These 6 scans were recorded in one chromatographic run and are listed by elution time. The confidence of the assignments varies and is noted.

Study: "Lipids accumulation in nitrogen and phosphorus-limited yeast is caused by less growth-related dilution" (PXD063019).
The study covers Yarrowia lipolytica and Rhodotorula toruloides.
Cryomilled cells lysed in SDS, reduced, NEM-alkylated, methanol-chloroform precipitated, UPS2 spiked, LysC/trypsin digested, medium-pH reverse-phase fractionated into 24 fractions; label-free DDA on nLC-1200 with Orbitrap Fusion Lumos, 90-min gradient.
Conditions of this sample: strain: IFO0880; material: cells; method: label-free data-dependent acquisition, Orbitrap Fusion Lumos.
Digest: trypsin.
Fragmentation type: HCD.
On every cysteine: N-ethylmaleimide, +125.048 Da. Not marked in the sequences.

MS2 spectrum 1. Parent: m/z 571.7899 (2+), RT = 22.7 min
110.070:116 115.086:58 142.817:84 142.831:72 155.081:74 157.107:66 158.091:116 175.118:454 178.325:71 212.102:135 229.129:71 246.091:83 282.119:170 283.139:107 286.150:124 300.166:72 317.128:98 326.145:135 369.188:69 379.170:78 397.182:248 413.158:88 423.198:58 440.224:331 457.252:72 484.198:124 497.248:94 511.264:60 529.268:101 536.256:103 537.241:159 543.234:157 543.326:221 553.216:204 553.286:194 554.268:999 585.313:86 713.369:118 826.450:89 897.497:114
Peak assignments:
y1 +R	175.12
y5	585.31
y6 +Q	713.37
y7 +I	826.45
y8 +A	897.50
b2 +NM	246.09
b3 +A	317.13
y1-H2O	157.11
y1-NH3	158.09
imm H	110.07
Call: NMAIQSVHSR
Reliability: 85%
Other candidates: other 15%
Formula: C46H79N17O15S
Matched intensity: 23%

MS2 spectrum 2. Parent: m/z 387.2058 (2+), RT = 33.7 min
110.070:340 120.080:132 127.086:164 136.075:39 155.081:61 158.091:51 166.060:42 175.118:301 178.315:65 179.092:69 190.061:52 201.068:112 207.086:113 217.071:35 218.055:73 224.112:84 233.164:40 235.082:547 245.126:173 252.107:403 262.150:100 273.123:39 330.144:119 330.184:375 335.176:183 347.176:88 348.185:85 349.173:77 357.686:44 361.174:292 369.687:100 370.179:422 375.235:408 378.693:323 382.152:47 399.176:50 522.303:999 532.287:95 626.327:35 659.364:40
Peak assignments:
y1 +R	175.12
y3 +SI	375.24
y4 +F	522.30
y5 +H	659.36
y5++	330.18
b3 +GGH	252.11
b4 +F	399.18
y1-NH3	158.09
a3	224.11
parent-NH3++	378.69
imm H	110.07
imm F	120.08
Call: GGHFSIR
Reliability: 50%
Other candidates: other 50%

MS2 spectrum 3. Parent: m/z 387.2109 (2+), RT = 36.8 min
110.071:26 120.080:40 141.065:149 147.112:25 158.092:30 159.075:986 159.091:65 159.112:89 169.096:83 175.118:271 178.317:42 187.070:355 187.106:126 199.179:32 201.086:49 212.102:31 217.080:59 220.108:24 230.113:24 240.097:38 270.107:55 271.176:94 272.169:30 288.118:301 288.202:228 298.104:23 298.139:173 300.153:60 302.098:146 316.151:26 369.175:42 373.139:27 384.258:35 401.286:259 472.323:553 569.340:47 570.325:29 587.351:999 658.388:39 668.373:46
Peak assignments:
y1 +R	175.12
y2 +L	288.20
y3 +I	401.29
y4 +A	472.32
y5 +D	587.35
y6 +A	658.39
b2 +DA	187.07
b3 +D	302.10
b4 +A	373.14
y1-NH3	158.09
y2-NH3	271.18
y3-NH3	384.26
y5-H2O	569.34
y5-NH3	570.33
a2	159.08
DAI internal	300.15
Call: DADAILR
Reliability: 90%
Other candidates: GEDAIIR 5%
Formula: C32H56N10O12
Matched intensity: 72%

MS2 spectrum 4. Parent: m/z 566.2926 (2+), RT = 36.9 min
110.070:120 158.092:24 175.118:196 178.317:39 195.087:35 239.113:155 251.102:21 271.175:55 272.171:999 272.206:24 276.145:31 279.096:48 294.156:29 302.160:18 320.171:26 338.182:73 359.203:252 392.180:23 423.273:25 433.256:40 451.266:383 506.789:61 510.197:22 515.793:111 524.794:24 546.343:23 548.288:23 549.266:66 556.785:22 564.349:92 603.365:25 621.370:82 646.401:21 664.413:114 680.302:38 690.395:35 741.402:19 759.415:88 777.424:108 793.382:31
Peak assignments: none
Call: no confident match

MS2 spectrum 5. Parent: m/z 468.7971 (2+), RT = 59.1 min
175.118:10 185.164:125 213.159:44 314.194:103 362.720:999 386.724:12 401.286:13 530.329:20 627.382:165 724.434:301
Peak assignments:
y1 +R	175.12
y3 +IL	401.29
y4 +E	530.33
y5 +P	627.38
y5++	314.19
y6 +P	724.43
y6++	362.72
b2 +LV	213.16
a2	185.16
Call: LVPPEILR
Reliability: 60%
Other candidates: LVPPELLR 30%

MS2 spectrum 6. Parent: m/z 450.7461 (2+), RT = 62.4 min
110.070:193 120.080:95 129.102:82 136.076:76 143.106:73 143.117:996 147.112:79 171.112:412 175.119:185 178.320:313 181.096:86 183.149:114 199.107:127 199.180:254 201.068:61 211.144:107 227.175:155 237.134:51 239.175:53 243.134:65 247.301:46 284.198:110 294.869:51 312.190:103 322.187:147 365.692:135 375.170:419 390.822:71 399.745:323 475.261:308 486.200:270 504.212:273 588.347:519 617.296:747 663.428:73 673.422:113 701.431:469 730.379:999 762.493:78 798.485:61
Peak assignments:
y1 +K	147.11
y2 +C	375.17
y3 +E	504.21
y4 +L	617.30
y5 +L	730.38
y5++	365.69
b2 +GL	171.11
b3 +L	284.20
y1-H2O	129.10
y3-H2O	486.20
a2	143.12
LL-CO internal	199.18
LL internal	227.18
LE internal	243.13
Call: GLLLECK
Reliability: 85%
Other candidates: other 15%
Formula: C40H69N9O12S
Matched intensity: 56%